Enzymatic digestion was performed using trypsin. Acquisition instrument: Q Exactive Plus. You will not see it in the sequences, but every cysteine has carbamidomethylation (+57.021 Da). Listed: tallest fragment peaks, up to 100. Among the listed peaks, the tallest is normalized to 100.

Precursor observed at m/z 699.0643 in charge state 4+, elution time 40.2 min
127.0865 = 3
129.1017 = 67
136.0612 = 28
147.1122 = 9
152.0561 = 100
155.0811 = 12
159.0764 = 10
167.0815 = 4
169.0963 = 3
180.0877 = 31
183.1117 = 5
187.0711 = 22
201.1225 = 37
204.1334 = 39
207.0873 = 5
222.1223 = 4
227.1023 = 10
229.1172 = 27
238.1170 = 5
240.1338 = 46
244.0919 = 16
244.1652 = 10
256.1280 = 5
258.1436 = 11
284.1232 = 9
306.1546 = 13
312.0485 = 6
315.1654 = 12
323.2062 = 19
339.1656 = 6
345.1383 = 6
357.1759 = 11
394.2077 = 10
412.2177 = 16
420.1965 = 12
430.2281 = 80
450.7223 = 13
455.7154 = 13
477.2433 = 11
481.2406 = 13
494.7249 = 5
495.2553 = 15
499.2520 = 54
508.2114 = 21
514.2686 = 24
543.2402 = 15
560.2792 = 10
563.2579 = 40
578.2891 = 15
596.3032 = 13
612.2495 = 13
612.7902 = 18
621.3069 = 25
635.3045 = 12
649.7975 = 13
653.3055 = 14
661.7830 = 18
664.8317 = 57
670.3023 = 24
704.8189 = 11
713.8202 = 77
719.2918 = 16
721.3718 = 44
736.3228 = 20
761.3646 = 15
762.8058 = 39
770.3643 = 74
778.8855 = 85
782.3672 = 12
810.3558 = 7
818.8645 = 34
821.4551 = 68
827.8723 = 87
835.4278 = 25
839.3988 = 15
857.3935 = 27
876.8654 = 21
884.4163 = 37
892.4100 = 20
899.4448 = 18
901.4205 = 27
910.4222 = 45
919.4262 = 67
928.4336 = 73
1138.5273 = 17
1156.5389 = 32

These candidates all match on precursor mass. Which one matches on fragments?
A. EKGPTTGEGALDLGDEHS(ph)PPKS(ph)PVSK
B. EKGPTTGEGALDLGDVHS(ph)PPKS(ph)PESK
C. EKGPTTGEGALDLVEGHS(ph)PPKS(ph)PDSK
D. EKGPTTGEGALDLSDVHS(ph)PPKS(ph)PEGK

Answer: D
The b and y ions that match come to 9 for A, 10 for B, 9 for C and 15 for D.

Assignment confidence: very strong
Ion assignments: 127.09 [int(GP-CO)] | 129.10 [y1-H2O] | 147.11 [y1] | 155.08 [int(GP)] | 159.08 [int(TG)] | 183.11 [int(LS-H2O)] | 187.07 [int(GE)] | 201.12 [int(LS)] | 204.13 [y2] | 227.10 [int(PE)] | 229.12 [int(LD)] | 238.12 [int(GPT-H2O)] | 240.13 [b2-H2O] | 244.09 [int(GEG)] | 256.13 [int(GPT)] | 258.14 [b2] | 284.12 [int(PEG)] | 315.17 [b3] | 323.21 [int(PPK)] | 345.14 [int(TGEG)] | 357.18 [int(GPTT)] | 394.21 [b4-H2O] | 412.22 [b4] | 420.20 [b9-H2O^2] | 430.23 [y4] | 455.72 [b10-H2O^2] | 494.72 [y9-H3PO4^2] | 495.26 [b5-H2O] | 499.25 [y5-H3PO4] | 543.24 [int(PTTGEG)] | 563.26 [y10-H3PO4^2] | 596.30 [b6-H2O] | 612.25 [y10^2] | 612.79 [y11-H3PO4^2] | 661.78 [y11^2] | 670.30 [y12-H3PO4^2] | 713.82 [y13-H3PO4^2] | 719.29 [y12^2] | 762.81 [y13^2] | 770.36 [y14-H3PO4^2] | 782.37 [b8-H2O] | 821.46 [y8-H3PO4] | 827.87 [y15-H3PO4^2] | 857.39 [b9] | 876.87 [y15^2] | 884.42 [y16-H3PO4^2] | 901.42 [y8-H2O] | 910.42 [b10-H2O] | 919.43 [y8] | 928.43 [b10] | 1138.53 [b12-H2O] | 1156.54 [b12]